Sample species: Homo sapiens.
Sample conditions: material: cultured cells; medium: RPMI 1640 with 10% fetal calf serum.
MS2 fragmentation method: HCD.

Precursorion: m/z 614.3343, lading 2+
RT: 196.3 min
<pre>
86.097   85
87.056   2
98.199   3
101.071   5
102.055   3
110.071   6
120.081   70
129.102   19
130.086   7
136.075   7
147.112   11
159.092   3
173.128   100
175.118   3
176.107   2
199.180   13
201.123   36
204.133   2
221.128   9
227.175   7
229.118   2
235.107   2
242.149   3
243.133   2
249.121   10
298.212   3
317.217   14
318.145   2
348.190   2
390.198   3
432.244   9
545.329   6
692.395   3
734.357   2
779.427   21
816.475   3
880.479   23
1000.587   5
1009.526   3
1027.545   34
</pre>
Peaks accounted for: y1 at 147.112, y3 at 317.217, y4 at 432.244, y5 at 545.329, y6 at 692.395, y7 at 779.427, y8 at 880.479, y9 at 1027.545, b2 at 201.123, b3 at 348.190, y1-H2O at 129.102, y1-NH3 at 130.086, y9-H2O at 1009.526, a2 at 173.128, int(FT-CO) at 221.128, int(LD) at 229.118, int(SF) at 235.107, int(FT) at 249.121, immonium L/I at 86.097, immonium F at 120.081
Peptide call: SIFTSFLDGLK
Conf.: 99%
Molecular formula: C58H90N12O17
Calculated monoisotopic mass: 1226.6547 Da
Intensity explained: 85%
Protein: Alkyldihydroxyacetonephosphate synthase, peroxisomal (AGPS, O00116)
Protein positions: 438-448
Observed mass: 1226.654 Da
Stretches of unproven order: S1-I2, G9-L10